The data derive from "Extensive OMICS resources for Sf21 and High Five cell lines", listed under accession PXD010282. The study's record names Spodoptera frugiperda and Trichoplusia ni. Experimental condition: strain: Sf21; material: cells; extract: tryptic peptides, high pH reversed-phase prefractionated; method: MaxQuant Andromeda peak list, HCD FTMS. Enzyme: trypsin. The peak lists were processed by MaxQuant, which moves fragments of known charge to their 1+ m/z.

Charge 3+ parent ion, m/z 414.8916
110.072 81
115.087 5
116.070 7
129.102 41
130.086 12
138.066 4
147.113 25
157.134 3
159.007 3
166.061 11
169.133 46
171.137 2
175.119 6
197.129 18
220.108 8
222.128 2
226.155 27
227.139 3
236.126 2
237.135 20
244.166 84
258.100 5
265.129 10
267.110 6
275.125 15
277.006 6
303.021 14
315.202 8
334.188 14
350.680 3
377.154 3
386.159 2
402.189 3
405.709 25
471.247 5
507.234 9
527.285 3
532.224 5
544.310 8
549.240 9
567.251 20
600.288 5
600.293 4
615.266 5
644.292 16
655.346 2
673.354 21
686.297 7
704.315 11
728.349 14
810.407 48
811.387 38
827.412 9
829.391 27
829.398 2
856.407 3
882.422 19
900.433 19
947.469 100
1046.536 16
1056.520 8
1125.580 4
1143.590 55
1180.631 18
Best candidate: VPVHHEQTAPK
Reliability: 0.99
Formula: C55H87N17O16 | Theoretical neutral mass: 1241.6517 Da | Precursor error: +1.0 ppm | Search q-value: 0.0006 | Neutral mass: 1241.653 Da | Residues the ladder does not order: none
Ion assignments: 110.072 imm. H, 129.102 y1-H2O, 130.086 y1-NH3, 147.113 y1, 169.133 a2, 197.129 b2, 226.155 y2-H2O, 227.139 y2-NH3, 237.135 internal VH, 244.166 y2, 267.110 internal HE, 275.125 internal HH, 315.202 y3, 334.188 internal PVH, 405.709 y7++, 471.247 internal PVHH, 527.285 y5-NH3, 532.224 internal HHEQ, 544.310 y5, 600.288 internal PVHHE, 655.346 y6-H2O, 673.354 y6, 728.349 internal PVHHEQ, 810.407 y7, 827.412 b7, 947.469 y8, 1046.536 y9, 1125.580 y10-H2O, 1143.590 y10